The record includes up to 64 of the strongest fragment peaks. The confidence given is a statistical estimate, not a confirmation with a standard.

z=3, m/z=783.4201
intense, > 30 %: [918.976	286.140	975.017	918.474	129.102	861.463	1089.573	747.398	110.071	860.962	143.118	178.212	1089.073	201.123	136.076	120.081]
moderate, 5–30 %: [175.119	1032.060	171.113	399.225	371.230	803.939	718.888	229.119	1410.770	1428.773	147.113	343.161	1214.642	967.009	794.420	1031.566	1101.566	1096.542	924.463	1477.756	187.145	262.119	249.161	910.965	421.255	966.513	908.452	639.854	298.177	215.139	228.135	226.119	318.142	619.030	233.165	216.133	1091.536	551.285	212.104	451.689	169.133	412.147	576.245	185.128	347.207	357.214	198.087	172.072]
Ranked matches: {"AVDIIN[+0.9840]NLGSALQSRPFEFVR at M+1": "60%", "AVDIINN[+0.9840]LGSALQSRPFEFVR at M+1": "30%"}
Peaks accounted for, assuming the first:
120.081 imm F
143.118 a2
171.113 b2
175.119 y1
185.128 internal-AL
201.123 internal-DI-CO
228.135 internal-NL
229.119 internal-DI
286.140 b3
343.161 internal-IN[+0.9840]N
371.230 a4
399.225 b4
421.255 y3
639.854 y10++
718.888 y12++
747.398 y13++
794.420 y6
803.939 y14++
860.962 y15++
861.463 y15++ isotope
918.474 y16++
918.976 y16++ isotope
975.017 y17++
1031.566 y18++
1032.060 y18++ isotope
1089.073 y19++
1089.573 y19++ isotope

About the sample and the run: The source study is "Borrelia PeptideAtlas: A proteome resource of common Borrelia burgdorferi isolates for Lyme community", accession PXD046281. Origin (species): Borreliella burgdorferi. Proteome resource for common Borrelia burgdorferi isolates, built from total proteome, secretome and membrane proteome datasets of laboratory and infective isolates grown under different conditions. These runs cover B31 in stationary phase, surface-biotinylated membrane proteome of B31-5A4, and a high pH fractionated total proteome of B31-5A4. The sample: run type: fraction series; strain: B31-5A4; extract: total proteome, high pH reversed-phase fractionation; fraction: fraction 11.